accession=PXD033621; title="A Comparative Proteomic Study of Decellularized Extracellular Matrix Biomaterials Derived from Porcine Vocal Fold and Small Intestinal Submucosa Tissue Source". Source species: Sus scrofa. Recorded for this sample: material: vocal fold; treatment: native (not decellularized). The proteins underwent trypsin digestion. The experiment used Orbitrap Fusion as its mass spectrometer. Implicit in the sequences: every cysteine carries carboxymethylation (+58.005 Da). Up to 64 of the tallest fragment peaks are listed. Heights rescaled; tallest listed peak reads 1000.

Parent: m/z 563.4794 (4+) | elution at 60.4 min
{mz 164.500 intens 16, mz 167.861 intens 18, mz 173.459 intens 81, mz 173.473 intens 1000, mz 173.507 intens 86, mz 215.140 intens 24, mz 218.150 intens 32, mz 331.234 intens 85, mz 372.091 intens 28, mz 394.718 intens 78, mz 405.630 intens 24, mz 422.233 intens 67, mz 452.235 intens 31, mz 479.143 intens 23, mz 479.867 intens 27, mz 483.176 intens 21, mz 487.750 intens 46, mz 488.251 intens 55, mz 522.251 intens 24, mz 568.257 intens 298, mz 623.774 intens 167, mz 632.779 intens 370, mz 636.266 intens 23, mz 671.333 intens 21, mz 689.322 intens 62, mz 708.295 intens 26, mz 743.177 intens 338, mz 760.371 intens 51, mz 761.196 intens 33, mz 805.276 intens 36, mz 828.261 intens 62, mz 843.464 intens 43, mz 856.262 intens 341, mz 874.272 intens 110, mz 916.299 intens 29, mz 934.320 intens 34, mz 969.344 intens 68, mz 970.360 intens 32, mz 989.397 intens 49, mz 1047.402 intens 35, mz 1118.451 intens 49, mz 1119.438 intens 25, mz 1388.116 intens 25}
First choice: ECCHGDLLECADDRADLAK - very high
PTMs: only the fixed ones
Chemical formula: C88H139N25O38S3
Share of listed intensity explained: 52%
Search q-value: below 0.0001
Residues the ladder does not order: E1-D6, D13-D16, A18-K19
Peak identities: 218.150 (y2), 331.234 (y3), 372.091 (b6-H2O++), 394.718 (y7++), 452.235 (y8++), 487.750 (y9++), 488.251 (y9++ 13C), 568.257 (y10++), 623.774 (y11-H2O++), 632.779 (y11++), 689.322 (y12++), 743.177 (b6-H2O), 761.196 (b6), 856.262 (b7-H2O), 874.272 (b7), 969.344 (b8-H2O)